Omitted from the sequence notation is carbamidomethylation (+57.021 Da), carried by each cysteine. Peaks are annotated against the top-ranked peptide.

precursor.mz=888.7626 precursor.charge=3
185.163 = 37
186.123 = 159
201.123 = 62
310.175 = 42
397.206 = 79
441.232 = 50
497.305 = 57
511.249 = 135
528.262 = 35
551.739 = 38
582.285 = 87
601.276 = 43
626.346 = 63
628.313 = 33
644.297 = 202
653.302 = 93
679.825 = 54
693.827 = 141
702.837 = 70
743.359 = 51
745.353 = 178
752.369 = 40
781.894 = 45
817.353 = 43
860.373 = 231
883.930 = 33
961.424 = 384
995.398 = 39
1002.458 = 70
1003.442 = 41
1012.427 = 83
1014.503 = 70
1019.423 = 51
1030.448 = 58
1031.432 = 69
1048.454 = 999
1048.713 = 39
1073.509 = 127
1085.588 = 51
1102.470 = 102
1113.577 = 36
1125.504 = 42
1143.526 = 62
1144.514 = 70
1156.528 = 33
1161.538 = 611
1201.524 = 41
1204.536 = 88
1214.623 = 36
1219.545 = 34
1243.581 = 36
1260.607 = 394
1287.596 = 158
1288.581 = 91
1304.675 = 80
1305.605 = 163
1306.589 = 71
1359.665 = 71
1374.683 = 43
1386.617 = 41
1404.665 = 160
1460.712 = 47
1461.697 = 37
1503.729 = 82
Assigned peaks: 310.175 = y2; 397.206 = y3; 511.249 = y4; 582.285 = y5; 745.353 = y6; 860.373 = y7; 961.424 = y8; 1048.454 = y9; 1161.538 = y10; 1260.607 = y11; 1359.665 = y12; 1460.712 = y13; 186.123 = b2; 497.305 = b5; 626.346 = b6; 1002.458 = b10; 1073.509 = b11; 1204.536 = b12; 1305.605 = b13; 653.302 = b13^2; 1404.665 = b14; 702.837 = b14^2; 1503.729 = b15; 752.369 = b15^2; 1030.448 = y9-H2O; 1031.432 = y9-NH3; 1143.526 = y10-H2O; 1144.514 = y10-NH3; 1243.581 = y11-NH3; 1287.596 = b13-H2O; 1288.581 = b13-NH3; 644.297 = b13-H2O^2; 693.827 = b14-H2O^2; 743.359 = b15-H2O^2; 201.123 = int TV; 441.232 = int PTLE; 528.262 = int PTLES
Putative peptide: GKPTLESSSDAMTVVLSTDYANSYK 0.99
Explained intensity: 81%
Stretches of unproven order: G1-K2, P3-L5, S7-D10, Y24-K25

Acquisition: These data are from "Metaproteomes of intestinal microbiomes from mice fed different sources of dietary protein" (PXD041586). Sample conditions: strain: C57BL/6J; material: feces; treatment: 20% casein protein diet. The digestion used trypsin. MS instrument: Q Exactive HF | fragmentation: HCD.